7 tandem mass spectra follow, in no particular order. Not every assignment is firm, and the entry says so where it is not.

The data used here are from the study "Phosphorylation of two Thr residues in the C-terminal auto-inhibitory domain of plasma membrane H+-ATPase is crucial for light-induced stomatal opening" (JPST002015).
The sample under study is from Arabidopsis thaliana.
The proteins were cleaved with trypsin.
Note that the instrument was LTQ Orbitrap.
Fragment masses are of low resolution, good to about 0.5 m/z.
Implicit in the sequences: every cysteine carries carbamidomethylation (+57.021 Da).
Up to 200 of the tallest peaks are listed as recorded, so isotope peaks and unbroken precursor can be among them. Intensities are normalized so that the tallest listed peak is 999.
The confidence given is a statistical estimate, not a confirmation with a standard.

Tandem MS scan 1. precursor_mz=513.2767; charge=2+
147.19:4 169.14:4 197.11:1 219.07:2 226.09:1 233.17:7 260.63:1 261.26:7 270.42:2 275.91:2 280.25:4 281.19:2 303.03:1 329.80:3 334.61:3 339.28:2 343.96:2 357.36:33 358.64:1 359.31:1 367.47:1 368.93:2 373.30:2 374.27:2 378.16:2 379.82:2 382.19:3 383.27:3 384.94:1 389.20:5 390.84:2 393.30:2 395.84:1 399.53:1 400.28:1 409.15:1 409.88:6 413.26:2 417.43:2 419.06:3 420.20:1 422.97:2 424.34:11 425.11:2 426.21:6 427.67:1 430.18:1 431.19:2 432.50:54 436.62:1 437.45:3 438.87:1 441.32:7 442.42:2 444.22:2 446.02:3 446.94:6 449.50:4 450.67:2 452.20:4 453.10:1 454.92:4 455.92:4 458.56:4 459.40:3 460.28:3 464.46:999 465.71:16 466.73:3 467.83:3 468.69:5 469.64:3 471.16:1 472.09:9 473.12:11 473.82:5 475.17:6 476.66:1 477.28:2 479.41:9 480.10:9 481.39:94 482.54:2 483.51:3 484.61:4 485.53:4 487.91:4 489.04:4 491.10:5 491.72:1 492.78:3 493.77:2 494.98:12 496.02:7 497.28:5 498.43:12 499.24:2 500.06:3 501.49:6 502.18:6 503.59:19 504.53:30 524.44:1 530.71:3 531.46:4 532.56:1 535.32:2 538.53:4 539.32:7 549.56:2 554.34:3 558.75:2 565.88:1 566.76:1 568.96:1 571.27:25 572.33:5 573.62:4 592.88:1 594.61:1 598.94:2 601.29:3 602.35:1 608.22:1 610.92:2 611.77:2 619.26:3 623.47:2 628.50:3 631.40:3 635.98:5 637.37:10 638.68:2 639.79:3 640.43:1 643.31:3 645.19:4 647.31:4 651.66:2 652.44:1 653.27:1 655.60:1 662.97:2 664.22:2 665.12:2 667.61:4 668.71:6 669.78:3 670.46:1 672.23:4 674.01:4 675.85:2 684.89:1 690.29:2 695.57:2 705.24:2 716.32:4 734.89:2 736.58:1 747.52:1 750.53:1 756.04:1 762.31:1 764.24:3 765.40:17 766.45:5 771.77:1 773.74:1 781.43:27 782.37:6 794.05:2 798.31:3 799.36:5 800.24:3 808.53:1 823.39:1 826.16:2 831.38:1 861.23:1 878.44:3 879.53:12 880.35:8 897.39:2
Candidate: M[Oxidation]LKLS[Phospho]PIK (prob. 0.90)
Theoretical neutral mass: 1024.5392 Da
Intensity explained: 61%
Observed mass: 1024.539 Da
Fragment ions: y3 = 357.36, precursor-H3PO4(2+) = 464.46, precursor-H2O(2+) = 504.53, b5-H3PO4 = 571.27, b5-H3PO4 M+1 = 572.33, b7-H3PO4 = 781.43, b7-H3PO4 M+1 = 782.37

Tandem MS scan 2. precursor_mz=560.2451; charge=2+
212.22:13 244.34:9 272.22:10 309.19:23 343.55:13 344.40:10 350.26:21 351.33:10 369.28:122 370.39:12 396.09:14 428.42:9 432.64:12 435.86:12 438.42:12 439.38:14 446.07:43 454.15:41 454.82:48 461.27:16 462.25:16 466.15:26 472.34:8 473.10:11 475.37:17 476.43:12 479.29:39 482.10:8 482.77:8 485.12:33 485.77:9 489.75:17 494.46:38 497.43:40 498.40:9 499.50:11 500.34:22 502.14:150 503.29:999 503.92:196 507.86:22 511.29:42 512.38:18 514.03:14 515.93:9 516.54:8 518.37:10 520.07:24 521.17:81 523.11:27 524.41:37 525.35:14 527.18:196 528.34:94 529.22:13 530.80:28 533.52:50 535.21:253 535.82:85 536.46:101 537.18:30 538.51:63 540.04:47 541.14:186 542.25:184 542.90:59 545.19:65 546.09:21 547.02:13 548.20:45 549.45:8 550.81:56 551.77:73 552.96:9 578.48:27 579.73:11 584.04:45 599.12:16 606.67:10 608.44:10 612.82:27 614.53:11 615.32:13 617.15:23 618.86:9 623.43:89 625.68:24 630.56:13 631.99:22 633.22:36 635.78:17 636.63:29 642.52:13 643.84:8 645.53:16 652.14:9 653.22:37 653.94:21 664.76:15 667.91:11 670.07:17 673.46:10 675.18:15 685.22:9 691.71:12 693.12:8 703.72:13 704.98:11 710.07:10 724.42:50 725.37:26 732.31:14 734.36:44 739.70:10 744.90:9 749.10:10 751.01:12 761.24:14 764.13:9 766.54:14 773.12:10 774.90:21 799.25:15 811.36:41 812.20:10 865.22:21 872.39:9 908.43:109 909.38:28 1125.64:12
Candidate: GGPPSTSS[Phospho]PPR (prob. 0.98)
Theoretical neutral mass: 1118.4758 Da
Intensity explained: 33%
Observed mass: 1118.476 Da
Fragment ions: b4 = 309.19, y3 = 369.28, y3 M+1 = 370.39, b6-H2O = 479.29, b6 = 497.43, b6 M+1 = 498.40, y9(2+) = 503.29, y4 = 536.46, y5 = 623.43, b8-H3PO4 = 653.22, y6 = 724.42, y6 M+1 = 725.37, y7 = 811.36, y7 M+1 = 812.20, y8 = 908.43, y8 M+1 = 909.38

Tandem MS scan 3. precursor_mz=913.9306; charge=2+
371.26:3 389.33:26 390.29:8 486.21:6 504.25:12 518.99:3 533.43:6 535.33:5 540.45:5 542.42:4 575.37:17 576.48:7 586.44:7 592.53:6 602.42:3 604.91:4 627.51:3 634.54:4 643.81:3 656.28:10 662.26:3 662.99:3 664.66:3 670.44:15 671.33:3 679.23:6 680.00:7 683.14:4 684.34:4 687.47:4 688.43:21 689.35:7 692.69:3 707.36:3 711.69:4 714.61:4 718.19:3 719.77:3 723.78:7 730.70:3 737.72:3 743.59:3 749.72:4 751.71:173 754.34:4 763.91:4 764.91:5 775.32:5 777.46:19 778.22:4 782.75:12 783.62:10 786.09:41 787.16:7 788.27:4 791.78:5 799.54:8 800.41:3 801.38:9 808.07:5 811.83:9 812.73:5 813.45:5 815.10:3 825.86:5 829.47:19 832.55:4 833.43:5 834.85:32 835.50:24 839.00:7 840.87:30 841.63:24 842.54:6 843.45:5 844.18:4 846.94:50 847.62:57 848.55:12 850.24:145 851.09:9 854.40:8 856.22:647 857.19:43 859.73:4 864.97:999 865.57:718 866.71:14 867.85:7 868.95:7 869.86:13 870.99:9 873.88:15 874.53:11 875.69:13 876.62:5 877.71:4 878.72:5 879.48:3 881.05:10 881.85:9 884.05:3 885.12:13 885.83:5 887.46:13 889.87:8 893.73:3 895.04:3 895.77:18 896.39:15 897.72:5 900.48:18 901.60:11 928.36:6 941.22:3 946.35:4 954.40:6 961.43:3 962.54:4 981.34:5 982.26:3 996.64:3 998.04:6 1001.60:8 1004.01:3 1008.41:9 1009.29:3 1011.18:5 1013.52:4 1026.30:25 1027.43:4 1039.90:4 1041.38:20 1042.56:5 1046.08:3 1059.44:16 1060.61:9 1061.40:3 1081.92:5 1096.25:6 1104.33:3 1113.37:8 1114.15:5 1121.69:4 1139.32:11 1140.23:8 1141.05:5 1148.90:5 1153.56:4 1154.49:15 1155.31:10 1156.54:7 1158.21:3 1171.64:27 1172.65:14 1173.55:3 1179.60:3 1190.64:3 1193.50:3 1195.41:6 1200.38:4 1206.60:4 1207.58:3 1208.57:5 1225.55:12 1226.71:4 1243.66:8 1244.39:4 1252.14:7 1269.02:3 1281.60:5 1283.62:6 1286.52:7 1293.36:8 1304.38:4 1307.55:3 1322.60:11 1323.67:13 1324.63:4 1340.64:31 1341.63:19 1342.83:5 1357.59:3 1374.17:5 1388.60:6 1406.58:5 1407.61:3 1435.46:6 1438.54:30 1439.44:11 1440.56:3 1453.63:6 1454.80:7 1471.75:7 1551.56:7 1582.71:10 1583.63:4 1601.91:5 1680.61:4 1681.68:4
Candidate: ASS[Phospho]GSADRDVILADLEK (prob. 0.90); ASSGS[Phospho]ADRDVILADLEK (prob. 0.05)
The fragments leave the site open.
Theoretical neutral mass: 1825.8459 Da
Intensity explained: 34%
Observed mass: 1825.847 Da
Fragment ions under the best match: y3 = 389.33, y3 M+1 = 390.29, y6 = 688.43, y6 M+1 = 689.35, y14(2+) = 751.71, y15-H3PO4(2+) = 786.09, y15(2+) = 834.85, b16(2+) = 840.87, precursor-H3PO4(2+) = 864.97, b10 = 1026.30, b10 M+1 = 1027.43, y10 = 1171.64, y10 M+1 = 1172.65, b14 = 1438.54, b14 M+1 = 1439.44

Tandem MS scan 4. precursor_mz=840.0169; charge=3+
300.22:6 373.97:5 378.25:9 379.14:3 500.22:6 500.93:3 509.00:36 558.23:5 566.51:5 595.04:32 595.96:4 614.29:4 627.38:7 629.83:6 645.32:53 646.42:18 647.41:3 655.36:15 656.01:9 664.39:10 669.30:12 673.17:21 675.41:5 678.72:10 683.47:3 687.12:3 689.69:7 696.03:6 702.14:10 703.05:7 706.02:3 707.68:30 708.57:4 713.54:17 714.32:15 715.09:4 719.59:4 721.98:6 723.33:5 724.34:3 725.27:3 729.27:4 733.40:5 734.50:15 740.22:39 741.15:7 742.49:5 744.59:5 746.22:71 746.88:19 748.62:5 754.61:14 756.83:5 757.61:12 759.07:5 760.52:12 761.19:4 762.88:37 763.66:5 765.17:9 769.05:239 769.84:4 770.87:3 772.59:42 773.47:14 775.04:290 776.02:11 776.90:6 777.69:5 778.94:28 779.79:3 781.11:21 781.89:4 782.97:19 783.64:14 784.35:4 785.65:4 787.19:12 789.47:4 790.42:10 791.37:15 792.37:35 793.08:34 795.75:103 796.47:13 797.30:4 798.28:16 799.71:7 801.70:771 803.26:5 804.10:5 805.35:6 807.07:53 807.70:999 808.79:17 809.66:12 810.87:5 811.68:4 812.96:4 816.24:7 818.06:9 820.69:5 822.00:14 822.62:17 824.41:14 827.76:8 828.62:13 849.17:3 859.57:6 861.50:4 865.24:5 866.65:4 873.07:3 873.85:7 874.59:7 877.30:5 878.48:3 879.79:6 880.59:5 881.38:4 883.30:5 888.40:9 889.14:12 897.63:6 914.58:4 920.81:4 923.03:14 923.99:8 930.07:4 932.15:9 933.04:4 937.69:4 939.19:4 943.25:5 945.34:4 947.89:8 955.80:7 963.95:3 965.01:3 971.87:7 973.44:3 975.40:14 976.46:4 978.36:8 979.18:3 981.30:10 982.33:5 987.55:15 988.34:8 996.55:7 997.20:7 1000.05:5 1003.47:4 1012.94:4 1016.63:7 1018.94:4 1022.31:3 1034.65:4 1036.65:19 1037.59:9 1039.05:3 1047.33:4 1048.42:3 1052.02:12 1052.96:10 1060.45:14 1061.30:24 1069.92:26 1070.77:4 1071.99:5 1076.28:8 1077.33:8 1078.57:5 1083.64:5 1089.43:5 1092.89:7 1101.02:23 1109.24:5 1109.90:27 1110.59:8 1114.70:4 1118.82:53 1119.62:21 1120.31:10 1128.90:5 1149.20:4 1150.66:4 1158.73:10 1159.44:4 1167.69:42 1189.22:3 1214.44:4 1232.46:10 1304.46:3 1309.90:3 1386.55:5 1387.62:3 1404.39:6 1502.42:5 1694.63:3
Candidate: AIDEES[Phospho]LHTS[Phospho]SGDNEKPAVSSGK (prob. 0.30); AIDEES[Phospho]LHTSS[Phospho]GDNEKPAVSSGK (prob. 0.30); AIDEES[Phospho]LHT[Phospho]SSGDNEKPAVSSGK (prob. 0.10); AIDEESLHTS[Phospho]S[Phospho]GDNEKPAVSSGK (prob. 0.05); something else (prob. 0.25)
The fragments leave the site open.
Observed mass: 2517.029 Da
Fragment ions under the best match: y10(2+) = 509.00, y12(2+) = 595.04, y14-H3PO4(2+) = 673.17, y20-H3PO4(3+) = 707.68, y21-H3PO4(3+) = 746.22, y21(3+) = 778.94, y16-H3PO4(2+) = 792.37, precursor-H3PO4(3+) = 807.70, y20-H3PO4(2+) = 1061.30, y20-H2O(2+) = 1101.02, y20(2+) = 1109.90, y21-H3PO4(2+) = 1118.82, y21(2+) = 1167.69

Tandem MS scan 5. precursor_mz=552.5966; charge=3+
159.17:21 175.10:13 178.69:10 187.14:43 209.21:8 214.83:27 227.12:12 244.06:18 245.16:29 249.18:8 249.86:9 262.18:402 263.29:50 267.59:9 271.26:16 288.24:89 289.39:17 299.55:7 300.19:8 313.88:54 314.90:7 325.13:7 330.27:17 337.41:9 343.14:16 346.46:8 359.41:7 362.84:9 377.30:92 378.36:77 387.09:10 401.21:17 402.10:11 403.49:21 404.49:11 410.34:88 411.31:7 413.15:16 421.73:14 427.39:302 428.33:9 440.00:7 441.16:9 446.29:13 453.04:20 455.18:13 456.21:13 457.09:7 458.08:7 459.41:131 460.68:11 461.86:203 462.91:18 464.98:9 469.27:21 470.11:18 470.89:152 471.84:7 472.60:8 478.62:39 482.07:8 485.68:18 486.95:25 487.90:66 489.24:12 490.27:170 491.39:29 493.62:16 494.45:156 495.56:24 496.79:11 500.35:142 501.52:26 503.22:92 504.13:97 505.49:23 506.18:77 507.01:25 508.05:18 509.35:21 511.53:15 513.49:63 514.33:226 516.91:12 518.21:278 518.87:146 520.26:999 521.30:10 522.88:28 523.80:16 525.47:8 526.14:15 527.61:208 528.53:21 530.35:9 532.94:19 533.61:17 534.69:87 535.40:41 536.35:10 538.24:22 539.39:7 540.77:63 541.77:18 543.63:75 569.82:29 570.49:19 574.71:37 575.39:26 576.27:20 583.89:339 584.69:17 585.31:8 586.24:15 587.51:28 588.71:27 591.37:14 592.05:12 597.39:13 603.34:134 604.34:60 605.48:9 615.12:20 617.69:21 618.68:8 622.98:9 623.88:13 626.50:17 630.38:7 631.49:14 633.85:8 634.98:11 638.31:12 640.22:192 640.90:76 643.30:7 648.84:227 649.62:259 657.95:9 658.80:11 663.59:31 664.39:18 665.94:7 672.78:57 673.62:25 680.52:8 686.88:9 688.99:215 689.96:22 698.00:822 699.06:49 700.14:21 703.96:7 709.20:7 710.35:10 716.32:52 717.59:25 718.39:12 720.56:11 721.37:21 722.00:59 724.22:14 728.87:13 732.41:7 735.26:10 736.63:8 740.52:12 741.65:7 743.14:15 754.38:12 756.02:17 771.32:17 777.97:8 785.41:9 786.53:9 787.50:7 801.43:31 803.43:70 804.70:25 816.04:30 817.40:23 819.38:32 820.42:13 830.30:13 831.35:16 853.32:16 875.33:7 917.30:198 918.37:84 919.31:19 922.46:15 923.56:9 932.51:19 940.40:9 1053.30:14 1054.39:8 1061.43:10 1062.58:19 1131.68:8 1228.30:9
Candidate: RRDS[Phospho]EESLLLDSR (prob. 0.99)
Theoretical neutral mass: 1654.7676 Da
Intensity explained: 51%
Observed mass: 1654.768 Da
Fragment ions: y2-NH3 = 245.16, y2 = 262.18, b5-H3PO4(2+) = 313.88, y3 = 377.30, b3-H2O = 410.34, b3-H2O M+1 = 411.31, b6(2+) = 427.39, b7(2+) = 470.89, y4 = 490.27, y4 M+1 = 491.39, b8-H2O(2+) = 518.21, precursor-H3PO4(3+) = 520.26, b8(2+) = 527.61, b9-H3PO4(2+) = 534.69, b9(2+) = 583.89, y5 = 603.34, y5 M+1 = 604.34, b10(2+) = 640.22, b11-H3PO4(2+) = 648.84, b11-H2O(2+) = 688.99, b11(2+) = 698.00, y6 = 716.32, y7 = 803.43

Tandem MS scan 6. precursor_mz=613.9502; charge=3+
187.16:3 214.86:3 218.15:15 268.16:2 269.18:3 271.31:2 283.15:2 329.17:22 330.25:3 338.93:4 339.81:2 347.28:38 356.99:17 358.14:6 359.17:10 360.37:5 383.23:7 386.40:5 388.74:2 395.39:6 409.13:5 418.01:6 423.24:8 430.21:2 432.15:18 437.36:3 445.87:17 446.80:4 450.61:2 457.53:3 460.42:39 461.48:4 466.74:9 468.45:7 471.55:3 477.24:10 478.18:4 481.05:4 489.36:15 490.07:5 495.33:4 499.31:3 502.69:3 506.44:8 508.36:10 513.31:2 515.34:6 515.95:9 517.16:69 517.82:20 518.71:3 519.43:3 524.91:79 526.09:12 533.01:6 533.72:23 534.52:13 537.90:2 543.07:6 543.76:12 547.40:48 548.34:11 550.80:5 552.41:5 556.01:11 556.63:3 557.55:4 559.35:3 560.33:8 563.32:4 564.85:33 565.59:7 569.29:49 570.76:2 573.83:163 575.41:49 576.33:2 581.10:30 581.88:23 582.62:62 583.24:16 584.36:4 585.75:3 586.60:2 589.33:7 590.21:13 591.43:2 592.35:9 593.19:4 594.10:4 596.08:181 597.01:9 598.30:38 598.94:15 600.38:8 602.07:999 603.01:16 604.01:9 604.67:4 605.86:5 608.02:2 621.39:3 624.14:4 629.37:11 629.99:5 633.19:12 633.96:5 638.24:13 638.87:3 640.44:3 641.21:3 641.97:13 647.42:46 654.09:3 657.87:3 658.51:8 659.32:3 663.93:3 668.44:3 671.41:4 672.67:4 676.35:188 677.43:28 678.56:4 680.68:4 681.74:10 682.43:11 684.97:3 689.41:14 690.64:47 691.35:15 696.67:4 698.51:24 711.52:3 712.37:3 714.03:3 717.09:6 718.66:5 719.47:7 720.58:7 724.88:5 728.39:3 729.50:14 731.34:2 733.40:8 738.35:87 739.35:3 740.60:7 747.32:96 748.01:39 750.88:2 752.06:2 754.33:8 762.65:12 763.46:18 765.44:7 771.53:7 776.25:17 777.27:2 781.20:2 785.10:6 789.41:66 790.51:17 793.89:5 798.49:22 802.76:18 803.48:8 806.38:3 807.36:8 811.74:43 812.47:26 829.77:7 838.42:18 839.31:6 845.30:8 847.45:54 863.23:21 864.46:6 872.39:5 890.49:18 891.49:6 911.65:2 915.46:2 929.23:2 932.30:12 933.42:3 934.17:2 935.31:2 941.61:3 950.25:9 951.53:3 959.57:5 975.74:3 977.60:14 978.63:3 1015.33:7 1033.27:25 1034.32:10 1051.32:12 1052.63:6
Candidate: HSLS[Phospho]VDGSSTLESIEAK (prob. 0.55); HS[Phospho]LSVDGSSTLESIEAK (prob. 0.40)
The fragments leave the site open.
Observed mass: 1838.829 Da
Fragment ions under the best match: y3-H2O = 329.17, y3 = 347.28, y4 = 460.42, y4 M+1 = 461.48, b11-H3PO4(2+) = 533.72, y5 = 547.40, y5 M+1 = 548.34, b11-H2O(2+) = 573.83, b12-H3PO4(2+) = 598.30, b12(2+) = 647.42, y6 = 676.35, y6 M+1 = 677.43, b14-H3PO4(2+) = 698.51, b14-H2O(2+) = 738.35, b14(2+) = 747.32, y7 = 789.41, y7 M+1 = 790.51, b16-H3PO4(2+) = 798.49, b16(2+) = 847.45, b8 = 863.23

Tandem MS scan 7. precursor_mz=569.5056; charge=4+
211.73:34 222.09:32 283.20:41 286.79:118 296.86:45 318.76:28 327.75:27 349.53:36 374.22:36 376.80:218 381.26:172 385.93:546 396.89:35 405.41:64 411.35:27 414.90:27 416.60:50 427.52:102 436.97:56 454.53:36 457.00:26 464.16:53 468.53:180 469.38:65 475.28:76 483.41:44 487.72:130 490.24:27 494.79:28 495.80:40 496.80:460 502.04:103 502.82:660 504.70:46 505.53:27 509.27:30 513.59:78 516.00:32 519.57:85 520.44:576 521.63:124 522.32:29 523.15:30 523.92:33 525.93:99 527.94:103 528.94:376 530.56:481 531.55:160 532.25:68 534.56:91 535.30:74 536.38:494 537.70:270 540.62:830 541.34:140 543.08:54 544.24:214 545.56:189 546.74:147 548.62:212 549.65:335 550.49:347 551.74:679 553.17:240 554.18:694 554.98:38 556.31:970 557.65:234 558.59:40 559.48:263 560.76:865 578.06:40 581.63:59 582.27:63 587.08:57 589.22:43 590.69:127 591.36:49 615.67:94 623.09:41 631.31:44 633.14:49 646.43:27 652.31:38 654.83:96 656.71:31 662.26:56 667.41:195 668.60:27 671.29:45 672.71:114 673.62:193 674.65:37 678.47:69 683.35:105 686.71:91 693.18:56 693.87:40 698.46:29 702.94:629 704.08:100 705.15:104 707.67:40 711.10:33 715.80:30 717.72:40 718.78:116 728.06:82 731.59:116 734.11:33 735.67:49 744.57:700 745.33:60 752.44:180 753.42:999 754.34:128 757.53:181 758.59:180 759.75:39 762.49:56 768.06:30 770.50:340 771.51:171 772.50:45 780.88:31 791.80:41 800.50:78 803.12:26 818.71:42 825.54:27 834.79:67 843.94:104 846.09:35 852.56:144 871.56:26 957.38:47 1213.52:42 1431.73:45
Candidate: HSHHHSSSTPS[Phospho]AATPTPTAGAR (prob. 0.25); HSHHHSSST[Phospho]PSAATPTPTAGAR (prob. 0.20); HSHHHSSS[Phospho]TPSAATPTPTAGAR (prob. 0.15); HSHHHSS[Phospho]STPSAATPTPTAGAR (prob. 0.15); something else (prob. 0.25)
The fragments leave the site open.
Observed mass: 2273.993 Da
Fragment ions under the best match: y6(2+) = 286.79, y4 = 374.22, y8(2+) = 385.93, y5 = 475.28, b14(3+) = 502.82, b10(2+) = 548.62, y12(2+) or y13-H3PO4(2+) = 590.69, b12(2+) = 667.41, b13(2+) = 702.94, b6-H2O = 705.15, y16-H3PO4(2+) = 728.06, b14-H2O(2+) = 744.57, y8-H2O = 752.44, b14(2+) = 753.42, y8 = 770.50, y8 M+1 = 771.51, b16(2+) = 852.56, y9 = 871.56, y19(2+) = 957.38